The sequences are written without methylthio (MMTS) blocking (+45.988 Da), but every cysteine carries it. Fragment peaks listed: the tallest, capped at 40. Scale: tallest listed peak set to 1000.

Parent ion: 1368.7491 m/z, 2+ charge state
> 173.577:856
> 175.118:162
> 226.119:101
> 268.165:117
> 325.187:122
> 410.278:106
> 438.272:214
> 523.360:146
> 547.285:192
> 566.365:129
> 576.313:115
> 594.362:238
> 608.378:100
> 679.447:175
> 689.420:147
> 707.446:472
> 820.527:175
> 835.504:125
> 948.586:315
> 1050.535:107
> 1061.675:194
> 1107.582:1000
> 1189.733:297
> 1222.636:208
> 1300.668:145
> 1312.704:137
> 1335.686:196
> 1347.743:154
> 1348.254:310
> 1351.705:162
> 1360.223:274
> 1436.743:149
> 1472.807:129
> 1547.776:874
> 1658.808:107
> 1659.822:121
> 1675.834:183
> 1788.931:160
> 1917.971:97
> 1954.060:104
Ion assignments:
175.118: y1
226.119: int(QP)
268.165: b3
325.187: int(PGLG)
410.278: a5
438.272: b5
576.313: y5
608.378: b7
679.447: a8
707.446: b8
820.527: b9
948.586: b10
1061.675: b11
1107.582: y10
1189.733: b12
1335.686: y12
1547.776: y14
1658.808: y15-NH3
1659.822: y15-NH3 isotope
1675.834: y15
1788.931: y16
Best match: LPGLGLGVLQLQPDLDGPYTLQSSVR - 90%
Elemental formula: C123H202N32O38
Monoisotopic mass: 2735.4858 Da
Precursor error: -0.8 ppm
Matched intensity: 58%
Bond coverage: 12 of 25

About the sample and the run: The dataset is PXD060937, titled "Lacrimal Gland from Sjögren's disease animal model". The sample derives from Mus musculus. Experimental condition: material: lacrimal gland; strain: BALB/c; health: healthy control; time: 38 weeks of age; extract: urea lysate, S-Trap tryptic digest. The proteins were cleaved with trypsin. Data were collected with HCD fragmentation on Orbitrap Fusion ETD.